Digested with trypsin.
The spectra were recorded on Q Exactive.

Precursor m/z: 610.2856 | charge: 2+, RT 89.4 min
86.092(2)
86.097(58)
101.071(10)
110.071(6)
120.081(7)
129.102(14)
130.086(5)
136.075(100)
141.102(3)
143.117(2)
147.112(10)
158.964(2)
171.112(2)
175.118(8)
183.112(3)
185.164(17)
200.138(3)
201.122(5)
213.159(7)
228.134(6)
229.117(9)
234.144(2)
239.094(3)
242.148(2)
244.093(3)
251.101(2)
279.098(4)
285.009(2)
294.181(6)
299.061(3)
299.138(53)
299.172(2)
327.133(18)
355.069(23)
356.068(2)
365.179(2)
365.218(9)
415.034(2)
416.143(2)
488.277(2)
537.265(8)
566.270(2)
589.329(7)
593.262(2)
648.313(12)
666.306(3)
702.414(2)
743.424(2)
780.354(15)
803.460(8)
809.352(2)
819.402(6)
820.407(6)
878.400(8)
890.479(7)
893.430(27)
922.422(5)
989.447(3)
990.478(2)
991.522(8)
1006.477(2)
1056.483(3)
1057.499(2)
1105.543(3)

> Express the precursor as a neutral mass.
By the relation M = (m/z − 1.00728) × 2, M is 1218.557 Da.

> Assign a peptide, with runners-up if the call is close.
* YYLNEGDAFK (very high)

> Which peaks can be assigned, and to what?
immonium L/I: 86.097
immonium F: 120.081
y1-H2O: 129.102
y1-NH3: 130.086
immonium Y: 136.075
y1: 147.112
int. LN-CO: 200.138
int. LN: 228.134
int. NE: 244.093
y2: 294.181
a2: 299.138
b2: 327.133
y3: 365.218
int. NEGD: 416.143
y5: 537.265
y6: 666.306
y7: 780.354
y8: 893.430

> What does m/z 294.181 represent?
Peak at m/z 294.181, assigned y2: the last 2 residues (FK), charge 1+.

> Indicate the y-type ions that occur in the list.
y1, y2, y3, y5, y6, y7 and y8.